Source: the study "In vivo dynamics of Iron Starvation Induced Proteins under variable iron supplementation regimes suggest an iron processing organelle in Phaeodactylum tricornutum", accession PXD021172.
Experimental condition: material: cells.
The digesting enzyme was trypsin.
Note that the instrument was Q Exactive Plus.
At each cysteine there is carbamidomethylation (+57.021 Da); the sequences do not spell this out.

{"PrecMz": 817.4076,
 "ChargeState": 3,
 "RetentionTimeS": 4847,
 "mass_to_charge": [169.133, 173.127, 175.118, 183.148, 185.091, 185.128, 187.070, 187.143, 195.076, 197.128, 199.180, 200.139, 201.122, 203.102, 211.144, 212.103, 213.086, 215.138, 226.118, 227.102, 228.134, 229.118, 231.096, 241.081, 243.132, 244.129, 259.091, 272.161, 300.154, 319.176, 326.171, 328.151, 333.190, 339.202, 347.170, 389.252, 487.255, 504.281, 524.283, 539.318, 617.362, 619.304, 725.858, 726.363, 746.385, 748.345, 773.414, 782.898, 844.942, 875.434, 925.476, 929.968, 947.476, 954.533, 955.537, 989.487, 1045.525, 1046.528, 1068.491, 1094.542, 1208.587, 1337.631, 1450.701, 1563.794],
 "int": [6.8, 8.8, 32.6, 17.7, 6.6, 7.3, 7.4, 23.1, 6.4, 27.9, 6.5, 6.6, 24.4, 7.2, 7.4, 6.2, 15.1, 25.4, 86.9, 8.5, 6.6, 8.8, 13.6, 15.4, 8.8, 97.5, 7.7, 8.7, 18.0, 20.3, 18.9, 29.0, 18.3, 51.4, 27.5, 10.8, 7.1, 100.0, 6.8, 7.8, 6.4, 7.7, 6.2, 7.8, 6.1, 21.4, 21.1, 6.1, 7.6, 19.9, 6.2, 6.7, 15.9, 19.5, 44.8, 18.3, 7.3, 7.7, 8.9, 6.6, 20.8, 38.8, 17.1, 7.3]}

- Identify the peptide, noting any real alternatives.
  LTEEEVDALIENFAKEDDLTR
Assignment confidence: 0.90

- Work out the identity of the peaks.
  504.281 (y4) | 244.129 (y4-NH3++) | 1337.631 (y11) | 175.118 (y1) | 197.128 (b2-H2O) | 215.138 (b2) | 201.122 (internal-EV-CO) | 187.143 (a2) | 748.345 (y6) | 1208.587 (y10) | 875.434 (y15++) | 326.171 (b3-H2O) | 989.487 (y17++) | 300.154 (internal-DAL) | 1450.701 (y12) | 947.476 (y8) | 241.081 (internal-EE-H2O) | 213.086 (internal-TE-H2O) | 231.096 (internal-TE) | 389.252 (y3) | 229.118 (internal-EV) | 243.132 (internal-IE) | 726.363 (y12++ M+1) | 619.304 (y5) | 259.091 (internal-EE) | 187.070 (internal-DA) | 1563.794 (y13) | 185.128 (internal-AL) | 203.102 (internal-TE-CO) | 487.255 (y4-NH3) | 200.139 (internal-AK) | 1094.542 (y9) | 725.858 (y12++)